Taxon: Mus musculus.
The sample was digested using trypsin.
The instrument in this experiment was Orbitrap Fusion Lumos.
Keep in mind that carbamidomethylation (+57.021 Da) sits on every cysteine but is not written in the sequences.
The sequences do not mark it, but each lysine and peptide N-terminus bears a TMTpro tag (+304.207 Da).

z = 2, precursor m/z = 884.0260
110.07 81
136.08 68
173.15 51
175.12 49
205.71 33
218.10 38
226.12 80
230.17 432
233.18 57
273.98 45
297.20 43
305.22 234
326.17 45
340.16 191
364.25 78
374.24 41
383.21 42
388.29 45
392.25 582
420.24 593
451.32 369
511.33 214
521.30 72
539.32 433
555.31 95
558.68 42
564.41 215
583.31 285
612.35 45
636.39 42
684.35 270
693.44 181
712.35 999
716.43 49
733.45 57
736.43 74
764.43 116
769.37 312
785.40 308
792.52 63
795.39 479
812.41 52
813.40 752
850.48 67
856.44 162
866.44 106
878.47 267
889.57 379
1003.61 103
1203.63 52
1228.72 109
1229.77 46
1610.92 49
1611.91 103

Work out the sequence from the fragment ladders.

The precursor ion (m/z 884.0260, charge 2+) has a neutral mass of 1766.037 Da.

y series, read from the C-terminus, starting from water plus a proton (19.018):
y1 451.32: +432.30 = K(+304.21)
y2 564.41: +113.09 = L/I
y3 693.44: +129.03 = E
y4 792.52: +99.08 = V
y5 889.57: +97.05 = P
y6 1003.61: +114.04 = N
y8 1228.72: +225.11 = perhaps P + Q (order unknown)
The whole peptide (MH+) lies 538.32 above the last y ion, matching perhaps A + Y, or F + S, or H + P, after taking off the terminal +304.21 (order unknown)

b series, read from the N-terminus, beginning at a proton (1.007):
b1 392.25: +391.24 = S with the terminal +304.21
b2 539.32: +147.07 = F
b4 764.43: +225.11 = perhaps P + Q (order unknown)
b5 878.47: +114.04 = N
b(n) 1203.63: +325.16 = a gap, not read here
Last b ion to whole peptide (MH+, less water): 545.40 = perhaps K(+304.21) + L/I (order unknown)

Result: SF<gap 225.11>NPVELK, incomplete where a mass is shown. L = Leu or Ile.

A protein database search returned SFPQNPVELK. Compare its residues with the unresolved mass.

PQ weighs 225.111, for the gap of 225.11.
Total: 1766.022 Da calculated, 1766.037 Da from the precursor.

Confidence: very high
Fragment ions: 451.32 is y(1) +K; 564.41 is y(2) +L; 693.44 is y(3) +E; 792.52 is y(4) +V; 889.57 is y(5) +P; 1003.61 is y(6) +N; 1228.72 is y(8) +PQ; 392.25 is b(1) +S; 539.32 is b(2) +F; 764.43 is b(4) +PQ; 878.47 is b(5) +N; 1203.63 is b(8) +PVE; 521.30 is b(2)-H2O; 364.25 is a(1); 511.33 is a(2); 736.43 is a(4); 850.48 is a(5); 326.17 is internal PVE; 340.16 is internal PQN; 305.22 is tag ion